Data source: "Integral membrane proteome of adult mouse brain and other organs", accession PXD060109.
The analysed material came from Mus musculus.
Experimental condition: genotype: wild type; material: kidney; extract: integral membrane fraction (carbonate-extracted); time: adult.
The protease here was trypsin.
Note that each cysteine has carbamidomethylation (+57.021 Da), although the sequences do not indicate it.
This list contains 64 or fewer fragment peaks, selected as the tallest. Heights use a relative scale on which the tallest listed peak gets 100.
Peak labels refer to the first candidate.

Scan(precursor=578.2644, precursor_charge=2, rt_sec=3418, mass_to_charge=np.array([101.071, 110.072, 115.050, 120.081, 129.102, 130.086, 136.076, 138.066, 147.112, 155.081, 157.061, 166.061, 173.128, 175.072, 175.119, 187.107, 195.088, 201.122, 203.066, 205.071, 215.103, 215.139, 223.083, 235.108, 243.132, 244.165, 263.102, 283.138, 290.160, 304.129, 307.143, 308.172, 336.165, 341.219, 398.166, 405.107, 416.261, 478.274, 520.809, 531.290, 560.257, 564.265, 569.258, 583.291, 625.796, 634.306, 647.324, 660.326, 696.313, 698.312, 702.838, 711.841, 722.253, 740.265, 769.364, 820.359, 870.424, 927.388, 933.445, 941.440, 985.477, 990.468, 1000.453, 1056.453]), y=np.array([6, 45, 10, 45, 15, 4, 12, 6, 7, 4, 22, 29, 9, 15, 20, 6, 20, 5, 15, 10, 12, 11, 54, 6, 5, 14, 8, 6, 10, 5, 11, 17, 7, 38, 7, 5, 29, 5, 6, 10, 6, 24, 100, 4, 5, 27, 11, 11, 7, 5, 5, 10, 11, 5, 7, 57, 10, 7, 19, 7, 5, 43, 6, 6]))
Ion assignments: {"imm(Q)": 101.071, "imm(H)": 110.072, "a1": 138.066, "b1": 166.061, "y1": 175.119, "a2": 195.088, "b2-H2O": 205.071, "b2": 223.083, "a3": 308.172, "b3": 336.165, "internal CED": 405.107, "y3": 416.261, "y4": 531.290, "precursor-H2O++": 569.258, "y5": 660.326, "b6-H2O": 722.253, "b6": 740.265, "y6": 820.359, "y7": 933.445, "y8": 990.468}
Likeliest peptide: (+27.99)-HGICEDLQR
Confidence: 85%
Not ruled out: none close
Modified residues: formylation on the N-terminus; Chemical formula: C46H74N16O17S; Calculated mass: 1154.5139 Da; Precursor error: +0.3 ppm; Explained intensity: 52%; Bonds covered: 7 of 8; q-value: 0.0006; Taxon: Mus musculus; Measured neutral mass: 1154.514 Da